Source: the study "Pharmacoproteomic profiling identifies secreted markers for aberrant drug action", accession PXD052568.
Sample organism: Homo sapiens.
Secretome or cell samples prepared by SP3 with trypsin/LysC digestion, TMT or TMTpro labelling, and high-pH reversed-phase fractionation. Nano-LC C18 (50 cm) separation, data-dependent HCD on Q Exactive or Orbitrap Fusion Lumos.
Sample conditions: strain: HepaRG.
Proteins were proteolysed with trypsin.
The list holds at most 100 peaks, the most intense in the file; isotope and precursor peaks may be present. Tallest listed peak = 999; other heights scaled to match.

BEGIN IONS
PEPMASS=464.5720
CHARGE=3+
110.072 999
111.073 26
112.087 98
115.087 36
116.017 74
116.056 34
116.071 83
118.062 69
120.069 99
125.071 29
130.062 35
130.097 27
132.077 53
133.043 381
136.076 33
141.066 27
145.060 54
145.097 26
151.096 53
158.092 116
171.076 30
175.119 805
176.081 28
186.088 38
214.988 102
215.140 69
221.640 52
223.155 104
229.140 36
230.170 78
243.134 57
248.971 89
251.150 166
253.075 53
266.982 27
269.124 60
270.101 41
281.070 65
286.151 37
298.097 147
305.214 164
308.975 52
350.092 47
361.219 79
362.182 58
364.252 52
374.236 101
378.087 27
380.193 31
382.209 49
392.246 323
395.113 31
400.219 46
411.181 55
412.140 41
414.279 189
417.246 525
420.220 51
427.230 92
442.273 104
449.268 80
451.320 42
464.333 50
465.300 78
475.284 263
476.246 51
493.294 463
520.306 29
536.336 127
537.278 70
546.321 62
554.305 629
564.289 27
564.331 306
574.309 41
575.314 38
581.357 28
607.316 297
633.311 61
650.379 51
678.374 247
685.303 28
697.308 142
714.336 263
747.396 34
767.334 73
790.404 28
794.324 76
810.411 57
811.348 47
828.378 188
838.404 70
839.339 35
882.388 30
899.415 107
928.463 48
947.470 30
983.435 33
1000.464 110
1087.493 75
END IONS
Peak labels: immonium H = 110.072, y1 = 175.119, y4 = 554.305, y3 = 417.246, b2 = 493.294, immonium C(cam) = 133.043, b1 = 392.246, b3 = 564.331, b2-H2O = 475.284, y5 = 714.336, b4 = 678.374, y6 = 828.378, internal HL = 251.150, tag ion = 305.214, internal C[Carbamidomethyl]H = 298.097, y5-NH3 = 697.308, a3 = 536.336, y1-NH3 = 158.092, y8 = 1000.464, y7 = 899.415, internal HL-CO = 223.155, immonium R-NH3 = 112.087, y4-NH3 = 537.278, b5 = 838.404, internal LE-CO = 215.140, b3-H2O = 546.321, internal HLE-H2O = 362.182, a5 = 810.411, internal LE = 243.134, internal C[Carbamidomethyl]HL = 411.181, a1 = 364.252, a4 = 650.379, y6-NH3 = 811.348, y3-NH3 = 400.219, internal C[Carbamidomethyl]H-CO = 270.101, internal NC[Carbamidomethyl]H = 412.140, internal AN = 186.088, y2-H2O = 286.151, y8-NH3 = 983.435, internal HLE = 380.193, y7-NH3 = 882.388, immonium H isotope = 111.073
Best candidate: [TMTpro]-STANC[Carbamidomethyl]HLER [confident]
Modified residues: a TMTpro tag on the N-terminus and carbamidomethylation on C5; Error: -0.4 ppm; Backbone bonds with an ion: 7 of 8; Source protein: Phosphatidylinositol 4-phosphate 3-kinase C2 domain-containing subunit alpha (PIK3C2A, O00443); Position in protein: 313-321; Organism: Homo sapiens